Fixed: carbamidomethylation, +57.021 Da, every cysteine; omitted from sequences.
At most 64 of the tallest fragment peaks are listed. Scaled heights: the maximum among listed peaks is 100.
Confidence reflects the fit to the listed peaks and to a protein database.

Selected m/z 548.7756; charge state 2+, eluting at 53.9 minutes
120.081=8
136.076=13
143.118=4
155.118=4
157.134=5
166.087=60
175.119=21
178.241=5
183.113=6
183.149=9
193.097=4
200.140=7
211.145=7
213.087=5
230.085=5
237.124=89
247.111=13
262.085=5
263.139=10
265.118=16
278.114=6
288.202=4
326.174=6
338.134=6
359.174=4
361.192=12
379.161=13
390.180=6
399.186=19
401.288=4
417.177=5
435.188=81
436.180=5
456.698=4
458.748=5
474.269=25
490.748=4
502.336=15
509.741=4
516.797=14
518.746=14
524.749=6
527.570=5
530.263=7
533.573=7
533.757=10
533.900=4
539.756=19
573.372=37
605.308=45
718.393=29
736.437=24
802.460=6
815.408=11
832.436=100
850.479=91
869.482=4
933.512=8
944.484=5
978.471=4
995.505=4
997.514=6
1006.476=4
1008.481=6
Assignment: TYNLMIGER
Probability: 99%
Not ruled out: none in contention
Precursor mass error: -1.5 ppm; Share of listed intensity explained: 39%; Bonds covered: 6 of 8
Peak assignments: 136.076 Imm-Y, 175.119 y1, 237.124 a2, 247.111 b2-H2O, 265.118 b2, 359.174 int(NLM), 379.161 b3, 474.269 y4, 605.308 y5, 718.393 y6, 815.408 y7-NH3, 832.436 y7, 978.471 y8-NH3, 995.505 y8
Further peaks fit a co-eluting peptide: VM[Oxidation]NYATLLR, 2+, precursor 548.80. Ions: 288.202 y2, 401.288 y3, 502.336 y4, 573.372 y5, 736.437 y6, 850.479 y7, 997.514 y8

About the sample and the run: The sample was sourced from Moorella thermoacetica ATCC 39073. The sample: strain: ATCC 39073. The sample was digested using trypsin. The measurements used Orbitrap Fusion Lumos as the mass spectrometer and HCD for fragmentation.